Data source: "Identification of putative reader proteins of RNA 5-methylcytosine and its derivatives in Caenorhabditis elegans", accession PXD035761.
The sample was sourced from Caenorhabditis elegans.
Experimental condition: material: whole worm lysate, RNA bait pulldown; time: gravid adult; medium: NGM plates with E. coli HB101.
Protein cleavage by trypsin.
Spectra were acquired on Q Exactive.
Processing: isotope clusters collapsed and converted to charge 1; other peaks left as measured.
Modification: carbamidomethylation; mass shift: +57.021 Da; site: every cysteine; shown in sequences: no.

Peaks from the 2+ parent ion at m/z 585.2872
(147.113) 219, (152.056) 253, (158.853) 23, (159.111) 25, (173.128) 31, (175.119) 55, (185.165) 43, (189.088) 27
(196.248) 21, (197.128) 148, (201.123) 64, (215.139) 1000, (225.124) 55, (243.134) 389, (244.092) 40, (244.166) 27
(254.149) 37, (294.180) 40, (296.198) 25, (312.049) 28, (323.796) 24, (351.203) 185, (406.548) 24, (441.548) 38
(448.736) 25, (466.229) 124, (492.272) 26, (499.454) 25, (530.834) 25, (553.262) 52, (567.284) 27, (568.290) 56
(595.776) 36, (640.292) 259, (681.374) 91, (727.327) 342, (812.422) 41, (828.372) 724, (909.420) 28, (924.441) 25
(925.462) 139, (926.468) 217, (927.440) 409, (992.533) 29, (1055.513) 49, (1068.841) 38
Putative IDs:
* EIVTSSSN[Deamidated]GFK - almost certain, 99%
PTMs: deamidation on N8
Precursor error: -1.1 ppm
Protein: Endo/exonuclease/phosphatase domain-containing protein (CELE_T08B6.4, O44527)
Location: 397-407
Organism: Caenorhabditis elegans
Neutral mass: 1168.560 Da
Residues the ladder does not order: E1-I2
Annotation:
- 147.113: y1
- 173.128: int(VT-CO)
- 189.088: int(TS)
- 201.123: int(VT)
- 215.139: a2
- 225.124: b2-H2O
- 243.134: b2
- 294.180: y2
- 351.203: y3
- 466.229: y4
- 553.262: y5
- 640.292: y6
- 727.327: y7
- 828.372: y8
- 927.440: y9